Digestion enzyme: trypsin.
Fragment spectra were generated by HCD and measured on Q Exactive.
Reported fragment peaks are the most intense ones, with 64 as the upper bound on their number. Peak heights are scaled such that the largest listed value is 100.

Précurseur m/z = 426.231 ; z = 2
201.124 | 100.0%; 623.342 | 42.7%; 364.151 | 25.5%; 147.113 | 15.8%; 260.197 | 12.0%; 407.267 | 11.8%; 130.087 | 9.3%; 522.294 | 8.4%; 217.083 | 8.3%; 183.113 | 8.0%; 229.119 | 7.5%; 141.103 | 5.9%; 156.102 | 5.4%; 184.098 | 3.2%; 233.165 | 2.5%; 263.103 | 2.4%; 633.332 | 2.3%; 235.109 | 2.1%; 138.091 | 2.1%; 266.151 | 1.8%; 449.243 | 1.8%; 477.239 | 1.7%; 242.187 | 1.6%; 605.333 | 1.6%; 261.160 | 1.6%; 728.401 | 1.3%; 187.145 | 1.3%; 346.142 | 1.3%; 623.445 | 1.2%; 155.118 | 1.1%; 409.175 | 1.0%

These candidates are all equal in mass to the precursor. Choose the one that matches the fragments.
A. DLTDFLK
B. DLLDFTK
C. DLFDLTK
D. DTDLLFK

Option A. How many b and y ions match? 6 for A, 3 for B, 3 for C and 3 for D.

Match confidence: 99%
Peak identities:
- y1, 147.11
- y2, 260.20
- y3, 407.27
- y4, 522.29
- y5, 623.34
- b2, 229.12
- y1-NH3, 130.09
- y2-H2O, 242.19
- y5-H2O, 605.33
- a2, 201.12
- internal-TD, 217.08
- internal-FL-CO, 233.17
- internal-DF-CO, 235.11
- internal-FL, 261.16
- internal-DF, 263.10
- internal-TDF-H2O, 346.14
- internal-TDF, 364.15
- internal-LTDF, 477.24